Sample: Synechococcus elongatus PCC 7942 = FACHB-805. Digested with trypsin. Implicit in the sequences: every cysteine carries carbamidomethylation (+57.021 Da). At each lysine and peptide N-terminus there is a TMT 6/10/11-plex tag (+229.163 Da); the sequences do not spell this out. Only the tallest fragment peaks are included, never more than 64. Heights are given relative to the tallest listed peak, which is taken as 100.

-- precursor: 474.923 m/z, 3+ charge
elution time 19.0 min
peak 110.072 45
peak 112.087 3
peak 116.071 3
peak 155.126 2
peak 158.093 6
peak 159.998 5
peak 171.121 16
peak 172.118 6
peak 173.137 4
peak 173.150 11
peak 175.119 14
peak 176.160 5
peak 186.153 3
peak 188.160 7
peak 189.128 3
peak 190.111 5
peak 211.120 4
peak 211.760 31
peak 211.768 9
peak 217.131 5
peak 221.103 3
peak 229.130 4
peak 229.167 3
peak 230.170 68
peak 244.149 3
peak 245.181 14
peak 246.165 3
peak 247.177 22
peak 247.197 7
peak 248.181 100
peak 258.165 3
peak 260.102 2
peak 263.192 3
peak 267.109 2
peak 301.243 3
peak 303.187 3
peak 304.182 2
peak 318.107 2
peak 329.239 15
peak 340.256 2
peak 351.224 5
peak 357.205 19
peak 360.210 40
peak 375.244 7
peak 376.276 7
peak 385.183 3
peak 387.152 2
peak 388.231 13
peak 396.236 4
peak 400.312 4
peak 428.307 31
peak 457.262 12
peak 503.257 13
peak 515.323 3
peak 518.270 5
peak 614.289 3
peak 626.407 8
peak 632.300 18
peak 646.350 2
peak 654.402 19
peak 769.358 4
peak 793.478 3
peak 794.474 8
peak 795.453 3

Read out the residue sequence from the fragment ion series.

Precursor at m/z 474.923 and 3+, hence neutral mass 1421.747 Da.

y ions read from the C-terminal end; the starting point is water plus a proton (19.018):
y1 175.119: +156.101 = R
y ion 388.231: +213.112 = possibly G + R, or N + V (order not shown)
y ion 503.257: +115.026 = D
y ion 632.300: +129.043 = E
y ion 769.358: +137.058 = H
The gap from the last y ion to the whole peptide (MH+) is 653.40, which corresponds to a gap, left open

Take a proton (1.007) as the start and read the b series from the N-terminus:
b1 329.239: +328.232 = V with the terminal +229.16
b2 428.307: +99.068 = V
b4 654.402: +226.095 = possibly E + P (order not shown)

Putting the steps together: VV[226.095]HED[213.112]R. This is not a full sequence.

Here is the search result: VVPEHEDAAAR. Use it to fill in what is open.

Gap 226.095 -> PE (226.095)
Gap 213.112 -> AAA (213.111)
Calculated mass 1421.747 Da; observed 1421.747 Da.

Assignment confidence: very high
Assigned peaks: 175.12 y1 +R, 388.23 y4 +AAA, 503.26 y5 +D, 632.30 y6 +E, 769.36 y7 +H, 385.18 y7++, 329.24 b1 +V, 428.31 b2 +V, 654.40 b4 +PE, 396.24 b5++ +H, 518.27 b7++ +ED, 158.09 y1-NH3, 229.13 y2-NH3, 614.29 y6-H2O, 301.24 a1, 400.31 a2, 626.41 a4, 387.15 int. EDAA, 110.07 immonium H, 112.09 immonium R-NH3, 230.17 whole tag